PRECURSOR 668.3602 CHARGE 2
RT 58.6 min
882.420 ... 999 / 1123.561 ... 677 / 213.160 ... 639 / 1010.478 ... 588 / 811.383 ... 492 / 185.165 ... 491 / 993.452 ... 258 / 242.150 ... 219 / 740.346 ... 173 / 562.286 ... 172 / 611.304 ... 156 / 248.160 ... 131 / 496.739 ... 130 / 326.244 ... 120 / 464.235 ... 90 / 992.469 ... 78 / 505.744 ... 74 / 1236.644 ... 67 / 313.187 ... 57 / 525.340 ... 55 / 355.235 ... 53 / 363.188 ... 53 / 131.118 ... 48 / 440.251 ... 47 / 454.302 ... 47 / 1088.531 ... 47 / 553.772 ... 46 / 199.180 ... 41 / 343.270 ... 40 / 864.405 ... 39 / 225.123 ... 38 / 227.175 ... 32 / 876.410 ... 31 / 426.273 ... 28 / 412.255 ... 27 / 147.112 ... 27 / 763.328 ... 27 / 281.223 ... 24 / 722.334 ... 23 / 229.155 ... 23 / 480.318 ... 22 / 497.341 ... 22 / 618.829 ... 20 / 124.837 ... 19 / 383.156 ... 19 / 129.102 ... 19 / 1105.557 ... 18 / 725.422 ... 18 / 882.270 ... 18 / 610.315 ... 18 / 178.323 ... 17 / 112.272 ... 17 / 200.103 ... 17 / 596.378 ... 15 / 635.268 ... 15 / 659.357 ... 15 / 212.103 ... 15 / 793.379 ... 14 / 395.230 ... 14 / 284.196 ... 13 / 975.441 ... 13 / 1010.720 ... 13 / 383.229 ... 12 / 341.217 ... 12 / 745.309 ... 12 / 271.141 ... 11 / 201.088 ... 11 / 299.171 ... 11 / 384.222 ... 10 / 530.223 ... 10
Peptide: VLLQAAEFTDTK, probability 99%
Calculated mass: 1334.7082 Da
Intensity explained: 91%
Cleavages seen: 11 of 11
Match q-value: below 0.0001
Observed mass: 1334.706 Da
Fragment assignments:
mz,ion
129.102,y1-H2O
147.112,y1
185.165,a2
199.180,int LL-CO
200.103,int QA
201.088,int AE
213.160,b2
227.175,int LL
242.150,int LQ
248.160,y2
271.141,int QAA
313.187,int LQA
326.244,b3
355.235,int LLQ
363.188,y3
384.222,int LQAA
426.273,int LLQA
454.302,b4
464.235,y4
496.739,y9-H2O^2+
497.341,a5
505.744,y9^2+
525.340,b5
553.772,y10-NH3^2+
562.286,y10^2+
596.378,b6
610.315,y11-NH3^2+
611.304,y5
618.829,y11^2+
659.357,precursor-H2O^2+
722.334,y6-H2O
725.422,b7
740.346,y6
793.379,y7-H2O
811.383,y7
864.405,y8-H2O
882.420,y8
992.469,y9-H2O
993.452,y9-NH3
1010.478,y9
1105.557,y10-H2O
1123.561,y10
1236.644,y11

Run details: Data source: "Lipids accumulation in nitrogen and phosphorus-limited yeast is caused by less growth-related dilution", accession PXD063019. Organisms in this study: Yarrowia lipolytica and Rhodotorula toruloides. Conditions of this sample: strain: IFO0880; material: cells; method: label-free data-dependent acquisition, Orbitrap Fusion Lumos. Enzyme: trypsin. For these spectra the fragmentation method was HCD.